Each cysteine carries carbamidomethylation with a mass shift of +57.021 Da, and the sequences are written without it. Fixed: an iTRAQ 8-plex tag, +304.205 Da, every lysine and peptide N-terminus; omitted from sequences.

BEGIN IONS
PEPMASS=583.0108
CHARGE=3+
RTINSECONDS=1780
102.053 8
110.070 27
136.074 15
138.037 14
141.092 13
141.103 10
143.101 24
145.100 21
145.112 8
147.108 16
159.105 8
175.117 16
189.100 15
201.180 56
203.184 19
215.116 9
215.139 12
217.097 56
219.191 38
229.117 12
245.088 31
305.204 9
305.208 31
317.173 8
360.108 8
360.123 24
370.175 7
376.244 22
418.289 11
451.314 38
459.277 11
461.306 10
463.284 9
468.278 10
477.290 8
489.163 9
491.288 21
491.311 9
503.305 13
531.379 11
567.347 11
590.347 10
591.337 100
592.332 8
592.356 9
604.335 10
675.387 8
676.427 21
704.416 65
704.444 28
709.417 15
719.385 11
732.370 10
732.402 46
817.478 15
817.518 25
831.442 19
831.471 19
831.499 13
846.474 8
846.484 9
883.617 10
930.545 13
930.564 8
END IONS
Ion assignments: 175.117 -> y1 +R, 604.335 -> y6, 675.387 -> y7 +A, 732.402 -> y8 +G, 831.471 -> y9 +V, 930.545 -> y10 +V, 376.244 -> b1 +A, 477.290 -> b2 +T, 591.337 -> b3 +N, 704.416 -> b4 +I, 817.518 -> b5 +L, 215.116 -> y2-NH3, 676.427 -> a4
Proposed sequence: ATNILVVGATGTLGR
How sure: 99%
Next best: none
Modifications: only the fixed ones
Chemical formula: C69[13C]7H135N22[15N]O23
Theoretical neutral mass: 1746.0306 Da
Cleavages seen: 10 of 14
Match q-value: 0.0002
Observed mass: 1746.011 Da
Order not fixed by the main ion series: T10-G14

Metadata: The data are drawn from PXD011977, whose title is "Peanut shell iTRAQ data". Taxonomy: Arachis hypogaea. Recorded for this sample: run type: fraction series; material: shell; extract: high-pH reversed-phase peptide fraction; itraq channels: mixed treatment conditions. The digestion used trypsin. The mass spectrometer was TripleTOF 5600.